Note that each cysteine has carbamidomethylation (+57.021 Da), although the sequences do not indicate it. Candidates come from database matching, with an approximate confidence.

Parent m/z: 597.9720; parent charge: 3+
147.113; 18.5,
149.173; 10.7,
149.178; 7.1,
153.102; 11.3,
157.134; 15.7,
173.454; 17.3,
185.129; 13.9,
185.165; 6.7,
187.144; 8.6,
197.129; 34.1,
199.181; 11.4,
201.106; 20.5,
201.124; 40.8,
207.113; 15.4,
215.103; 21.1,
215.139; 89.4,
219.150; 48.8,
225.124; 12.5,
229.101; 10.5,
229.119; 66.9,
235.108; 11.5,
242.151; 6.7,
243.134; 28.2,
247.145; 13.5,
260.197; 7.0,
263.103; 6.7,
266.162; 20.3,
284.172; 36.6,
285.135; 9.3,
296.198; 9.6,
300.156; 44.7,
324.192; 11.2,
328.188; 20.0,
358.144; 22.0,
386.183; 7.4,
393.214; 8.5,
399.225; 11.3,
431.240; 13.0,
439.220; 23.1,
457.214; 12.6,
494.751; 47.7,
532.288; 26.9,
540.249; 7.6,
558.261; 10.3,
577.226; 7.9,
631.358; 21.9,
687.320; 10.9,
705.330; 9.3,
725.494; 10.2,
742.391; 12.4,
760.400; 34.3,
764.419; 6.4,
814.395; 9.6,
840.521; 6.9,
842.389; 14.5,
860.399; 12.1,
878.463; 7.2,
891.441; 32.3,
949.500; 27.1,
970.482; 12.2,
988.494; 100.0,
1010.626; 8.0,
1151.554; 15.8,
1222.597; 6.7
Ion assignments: 147.113 = y1 +K, 284.172 = y2 +H, 431.240 = y3 +F, 532.288 = y4 +T, 631.358 = y5 +V, 760.400 = y6 +E, 891.441 = y7 +M, 988.494 = y8 +P, 494.751 = y8²⁺, 1151.554 = y9 +Y, 1222.597 = y10 +A, 243.134 = b2 +EL, 266.162 = y2-H2O, 742.391 = y6-H2O, 970.482 = y8-H2O, 225.124 = b2-H2O, 324.192 = b3-H2O, 439.220 = b4-H2O, 814.395 = b14-H2O²⁺, 215.139 = a2, 157.134 = internal LA-CO, 185.129 = internal LA, 201.106 = internal PM-CO, 201.124 = internal VT, 207.113 = internal AY-CO, 215.103 = internal VD, 229.101 = internal PM, 229.119 = internal DL, 235.108 = internal AY, 285.135 = internal FH, 300.156 = internal DLA, 328.188 = internal LVD, 358.144 = internal PME, 386.183 = internal TFH, 399.225 = internal VDLA, 457.214 = internal PMEV, 558.261 = internal PMEVT, 705.330 = internal PMEVTF
Sequences that fit: {"ELVDLAYPMEVTFHK": 0.99}
Modifications: none | Explained intensity: 74% | Cleavages seen: 11 of 14 | Neutral mass: 1790.894 Da

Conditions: Sampled organism(s): Fusobacterium nucleatum subsp. nucleatum ATCC 23726. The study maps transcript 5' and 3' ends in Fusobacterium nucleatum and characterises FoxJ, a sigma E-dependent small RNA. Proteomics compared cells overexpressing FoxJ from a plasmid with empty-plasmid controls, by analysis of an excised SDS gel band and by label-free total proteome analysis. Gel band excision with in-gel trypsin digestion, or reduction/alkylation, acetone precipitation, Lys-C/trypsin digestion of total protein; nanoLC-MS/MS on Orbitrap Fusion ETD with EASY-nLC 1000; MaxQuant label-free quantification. Recorded for this sample: strain: ATCC 23726; material: cells; genome: NZ_CP028109.1. Peptides were produced with trypsin as the protease. The instrument in this experiment was Orbitrap Fusion; ions were fragmented by HCD.